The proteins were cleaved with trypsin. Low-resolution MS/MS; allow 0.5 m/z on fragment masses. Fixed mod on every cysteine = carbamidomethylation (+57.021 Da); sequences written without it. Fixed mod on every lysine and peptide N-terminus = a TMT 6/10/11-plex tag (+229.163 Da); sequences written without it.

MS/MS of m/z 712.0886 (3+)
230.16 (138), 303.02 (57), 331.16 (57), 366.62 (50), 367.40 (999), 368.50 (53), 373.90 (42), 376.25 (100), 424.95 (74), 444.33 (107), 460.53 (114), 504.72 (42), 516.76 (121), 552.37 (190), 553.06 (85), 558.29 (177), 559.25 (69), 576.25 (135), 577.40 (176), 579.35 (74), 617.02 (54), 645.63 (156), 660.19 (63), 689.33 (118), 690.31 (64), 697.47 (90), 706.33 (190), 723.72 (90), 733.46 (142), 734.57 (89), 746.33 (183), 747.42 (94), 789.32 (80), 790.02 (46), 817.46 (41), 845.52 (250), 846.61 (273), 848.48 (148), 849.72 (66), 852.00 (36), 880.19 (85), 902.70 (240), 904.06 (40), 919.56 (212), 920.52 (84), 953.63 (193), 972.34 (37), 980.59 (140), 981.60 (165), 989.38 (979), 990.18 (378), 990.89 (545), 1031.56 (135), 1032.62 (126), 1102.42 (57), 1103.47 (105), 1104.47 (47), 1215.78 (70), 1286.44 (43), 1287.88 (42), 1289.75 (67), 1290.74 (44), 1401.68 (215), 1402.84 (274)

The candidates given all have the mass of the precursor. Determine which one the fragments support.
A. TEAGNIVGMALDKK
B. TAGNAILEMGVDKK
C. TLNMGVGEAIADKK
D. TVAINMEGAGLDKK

Option C. How many b and y ions does each candidate match? 15 for A, 12 for B, 29 for C and 11 for D.

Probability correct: 0.99
Annotation: b_1 (331.16), y_2 2+ (367.40), y_1 (376.25), b_2 (444.33), y_4 2+ (460.53), y_5 2+ or b_8 2+ (516.76), b_3 (558.29), b_3 M+1 (559.25), y_7 2+ (617.02), y_8 2+ (645.63), b_4 (689.33), b_4 M+1 (690.31), prec-H2O 3+ (706.33), y_10 2+ (723.72), y_2 (733.46), y_2 M+1 (734.57), b_5 (746.33), b_5 M+1 (747.42), y_11 2+ (789.32), a_6 (817.46), b_6 (845.52), y_3 (848.48), b_13 2+ (880.19), y_13 2+ (902.70), y_4 (919.56), y_4 M+1 (920.52), b_8 (1031.56), y_5 (1032.62), b_9 (1102.42), y_8 (1289.75), y_8 M+1 (1290.74), b_12 (1401.68)